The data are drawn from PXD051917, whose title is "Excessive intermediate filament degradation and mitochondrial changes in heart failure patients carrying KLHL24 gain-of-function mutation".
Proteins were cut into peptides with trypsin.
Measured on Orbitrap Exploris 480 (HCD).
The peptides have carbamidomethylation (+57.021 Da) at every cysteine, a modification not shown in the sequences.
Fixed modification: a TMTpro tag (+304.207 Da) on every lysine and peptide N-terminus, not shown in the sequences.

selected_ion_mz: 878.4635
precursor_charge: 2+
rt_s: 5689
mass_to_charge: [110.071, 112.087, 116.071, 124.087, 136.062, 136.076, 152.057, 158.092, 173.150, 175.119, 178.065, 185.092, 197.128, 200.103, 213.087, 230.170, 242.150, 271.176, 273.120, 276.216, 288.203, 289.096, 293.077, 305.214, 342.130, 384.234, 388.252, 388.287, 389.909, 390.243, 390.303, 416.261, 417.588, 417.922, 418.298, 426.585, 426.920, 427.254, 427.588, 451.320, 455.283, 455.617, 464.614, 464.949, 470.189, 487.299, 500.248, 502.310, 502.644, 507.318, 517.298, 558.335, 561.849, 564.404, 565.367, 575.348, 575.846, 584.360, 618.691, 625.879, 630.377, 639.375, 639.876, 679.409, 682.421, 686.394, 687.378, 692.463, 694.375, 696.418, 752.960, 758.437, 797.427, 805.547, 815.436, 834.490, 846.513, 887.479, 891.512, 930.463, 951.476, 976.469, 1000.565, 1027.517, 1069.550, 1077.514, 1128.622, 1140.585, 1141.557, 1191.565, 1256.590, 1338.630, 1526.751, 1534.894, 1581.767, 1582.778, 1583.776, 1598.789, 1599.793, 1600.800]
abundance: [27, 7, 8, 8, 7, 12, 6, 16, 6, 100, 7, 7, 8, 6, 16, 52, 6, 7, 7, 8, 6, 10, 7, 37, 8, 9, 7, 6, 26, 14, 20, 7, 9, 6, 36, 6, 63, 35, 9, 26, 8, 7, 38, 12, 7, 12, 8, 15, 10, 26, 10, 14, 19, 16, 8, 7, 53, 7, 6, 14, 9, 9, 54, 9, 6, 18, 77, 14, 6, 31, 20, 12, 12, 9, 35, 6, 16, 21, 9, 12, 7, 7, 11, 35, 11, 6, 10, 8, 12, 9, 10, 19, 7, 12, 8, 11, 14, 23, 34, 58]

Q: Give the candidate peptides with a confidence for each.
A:
#1 LFNTSSDAVNLDR | 99%

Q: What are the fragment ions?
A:
175.119 y(1)
687.378 y(6)
305.214 intact tag
418.298 b(1)
390.303 a(1)
1338.630 y(12)
158.092 y(1)-NH3
1069.550 b(7)
679.409 b(3)
1191.565 y(11)
565.367 b(2)
500.248 y(4)-NH3
1140.585 b(8)
976.469 y(9)
112.087 imm R-NH3
273.120 y(2)-NH3
1077.514 y(10)

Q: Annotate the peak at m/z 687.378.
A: m/z 687.378 = y(6); the last 6 residues (AVNLDR), charge 1+.

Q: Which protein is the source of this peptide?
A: Ubiquitin carboxyl-terminal hydrolase 46 (USP46, P62068), residues 282 to 294.

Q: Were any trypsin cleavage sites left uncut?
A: No.

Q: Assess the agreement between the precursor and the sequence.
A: The calculated value is m/z 878.4635, and the resulting error is 0.0 ppm.